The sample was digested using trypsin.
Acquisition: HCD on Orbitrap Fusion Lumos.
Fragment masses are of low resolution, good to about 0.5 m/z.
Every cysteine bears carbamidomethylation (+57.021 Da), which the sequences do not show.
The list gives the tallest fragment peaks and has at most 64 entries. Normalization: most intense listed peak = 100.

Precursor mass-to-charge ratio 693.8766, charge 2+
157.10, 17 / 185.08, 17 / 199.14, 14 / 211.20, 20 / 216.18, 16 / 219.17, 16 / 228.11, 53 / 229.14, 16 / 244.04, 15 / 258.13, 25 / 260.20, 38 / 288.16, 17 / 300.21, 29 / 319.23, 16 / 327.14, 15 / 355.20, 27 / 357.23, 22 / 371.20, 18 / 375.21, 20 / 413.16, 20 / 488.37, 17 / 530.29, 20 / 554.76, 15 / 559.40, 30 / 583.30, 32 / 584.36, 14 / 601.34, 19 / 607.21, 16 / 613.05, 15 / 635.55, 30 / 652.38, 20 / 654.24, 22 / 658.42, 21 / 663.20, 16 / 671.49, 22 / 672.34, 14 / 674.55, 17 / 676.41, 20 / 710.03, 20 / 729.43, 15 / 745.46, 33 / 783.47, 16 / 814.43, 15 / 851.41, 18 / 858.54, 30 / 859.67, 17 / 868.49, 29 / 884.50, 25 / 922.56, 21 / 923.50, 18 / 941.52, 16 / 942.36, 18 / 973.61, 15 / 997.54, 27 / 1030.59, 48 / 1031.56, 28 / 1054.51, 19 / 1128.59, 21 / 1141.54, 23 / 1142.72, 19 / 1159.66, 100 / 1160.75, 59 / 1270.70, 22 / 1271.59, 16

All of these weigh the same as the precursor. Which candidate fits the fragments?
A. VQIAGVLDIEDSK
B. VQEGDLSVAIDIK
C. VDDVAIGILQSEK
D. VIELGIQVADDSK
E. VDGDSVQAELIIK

B

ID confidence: 0.99
What each peak is:
* 260.20 = y2
* 375.21 = y3
* 488.37 = y4
* 559.40 = y5
* 658.42 = y6
* 745.46 = y7
* 858.54 = y8
* 973.61 = y9
* 1030.59 = y10
* 1159.66 = y11
* 228.11 = b2
* 357.23 = b3
* 729.43 = b7
* 1270.70 = y12-NH3
* 211.20 = b2-NH3
* 859.67 = y8 M+1
* 1031.56 = y10 M+1
* 1160.75 = y11 M+1
* 1271.59 = y12-NH3 M+1